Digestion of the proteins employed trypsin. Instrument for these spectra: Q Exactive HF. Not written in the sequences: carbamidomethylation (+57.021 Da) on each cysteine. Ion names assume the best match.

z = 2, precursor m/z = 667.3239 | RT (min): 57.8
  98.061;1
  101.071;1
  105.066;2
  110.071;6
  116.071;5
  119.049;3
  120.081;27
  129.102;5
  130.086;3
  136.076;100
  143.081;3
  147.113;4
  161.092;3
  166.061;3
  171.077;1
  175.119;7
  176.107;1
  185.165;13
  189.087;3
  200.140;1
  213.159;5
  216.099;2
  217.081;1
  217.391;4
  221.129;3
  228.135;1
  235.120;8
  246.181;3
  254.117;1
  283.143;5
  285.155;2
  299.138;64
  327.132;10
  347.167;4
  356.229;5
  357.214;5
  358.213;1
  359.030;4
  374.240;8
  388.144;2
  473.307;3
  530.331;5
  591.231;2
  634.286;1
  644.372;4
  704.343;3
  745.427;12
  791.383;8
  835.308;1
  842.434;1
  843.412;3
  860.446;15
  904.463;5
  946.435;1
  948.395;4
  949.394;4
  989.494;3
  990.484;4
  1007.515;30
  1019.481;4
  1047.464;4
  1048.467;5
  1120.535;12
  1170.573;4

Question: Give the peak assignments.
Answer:
| m/z | ion |
|---|---|
| 136.076 | imm Y |
| 299.138 | a2 |
| 1007.515 | y9 |
| 120.081 | imm F |
| 860.446 | y8 |
| 745.427 | y7 |
| 327.132 | b2 |
| 374.240 | y3 |
| 129.102 | y1-H2O |
| 530.331 | y5 |
| 357.214 | y3-NH3 |
| 356.229 | y3-H2O |
| 644.372 | y6 |
| 1170.573 | y10 |
| 147.113 | y1 |
| 990.484 | y9-NH3 |
| 130.086 | y1-NH3 |
| 246.181 | y2 |
| 189.087 | internal-DT-CO |
| 843.412 | y8-NH3 |
| 989.494 | y9-H2O |
| 473.307 | y4 |
| 285.155 | internal-GVQ |
| 216.099 | internal-TN |
| 388.144 | internal-DTNG |
| 101.071 | imm Q |
| 200.140 | internal-VQ-CO |
| 842.434 | y8-H2O |
| 228.135 | internal-VQ |
| 217.081 | internal-DT |

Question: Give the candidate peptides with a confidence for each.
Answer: YYFDTNGVQVK
Confidence: secure, 99%

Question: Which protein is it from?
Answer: Glucan-binding protein A (gbpA, A0A060N4E7), residues 286 to 296; the same sequence is also encoded elsewhere (other genes: 2).

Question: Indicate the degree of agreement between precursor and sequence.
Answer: We calculate m/z 667.3248, so the error is -1.3 ppm.

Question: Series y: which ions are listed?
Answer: y1, y2, y3, y4, y5, y6, y7, y8, y9 and y10.

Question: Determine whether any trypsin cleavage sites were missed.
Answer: Zero missed sites.